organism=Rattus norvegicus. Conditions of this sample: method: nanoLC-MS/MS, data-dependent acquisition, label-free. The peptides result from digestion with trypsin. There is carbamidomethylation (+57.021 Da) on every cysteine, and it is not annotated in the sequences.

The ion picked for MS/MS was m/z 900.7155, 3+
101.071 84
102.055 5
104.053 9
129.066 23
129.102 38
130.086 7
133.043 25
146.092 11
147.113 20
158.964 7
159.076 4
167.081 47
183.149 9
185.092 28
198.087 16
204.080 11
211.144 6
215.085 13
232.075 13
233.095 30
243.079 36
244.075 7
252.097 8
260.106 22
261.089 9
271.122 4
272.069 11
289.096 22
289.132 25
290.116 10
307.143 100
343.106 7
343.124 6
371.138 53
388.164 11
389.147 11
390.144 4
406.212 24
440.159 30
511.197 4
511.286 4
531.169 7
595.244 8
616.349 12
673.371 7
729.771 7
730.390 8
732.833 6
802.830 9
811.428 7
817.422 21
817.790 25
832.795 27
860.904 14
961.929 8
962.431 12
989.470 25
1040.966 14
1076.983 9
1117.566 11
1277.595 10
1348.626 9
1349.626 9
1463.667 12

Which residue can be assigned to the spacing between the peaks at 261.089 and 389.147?
The gap comes to 128.058. The residue that fits is glutamine (Q), residue mass 128.059.

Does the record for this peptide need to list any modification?
No, none.

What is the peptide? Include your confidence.
EMQCAGTSDGSIDACKGDSGGPLVCK (confidence 0.99)

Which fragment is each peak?
147.11 = y1 | 307.14 = y2 | 406.21 = y3 | 616.35 = y5 | 673.37 = y6 | 730.39 = y7 | 817.42 = y8 | 989.47 = y10 | 1117.57 = y11 | 1277.60 = y12 | 1348.63 = y13 | 1463.67 = y14 | 860.90 = y17 2+ | 961.93 = y19 2+ | 1040.97 = y21 2+ | 261.09 = b2 | 389.15 = b3 | 129.10 = y1-H2O | 130.09 = y1-NH3 | 289.13 = y2-H2O | 290.12 = y2-NH3 | 243.08 = b2-H2O | 371.14 = b3-H2O | 531.17 = b4-H2O | 102.06 = a1 | 233.10 = a2 | 129.07 = int(AG) | 159.08 = int(GT) | 183.15 = int(PL-CO) | 204.08 = int(CA-CO) | 211.14 = int(PL) | 232.08 = int(CA) | 260.11 = int(MQ) | 289.10 = int(QC) | 390.14 = int(CAGT) | 101.07 = Q immonium | 104.05 = M immonium | 133.04 = C(cam) immonium | 962.43 = y19 2+ isotope | 1349.63 = y13 isotope

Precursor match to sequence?
The calculated m/z is 900.7171, so the error is -1.8 ppm.

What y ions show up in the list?
y1, y2, y3, y5, y6, y7, y8, y10, y11, y12, y13, y14, y17, y19 and y21.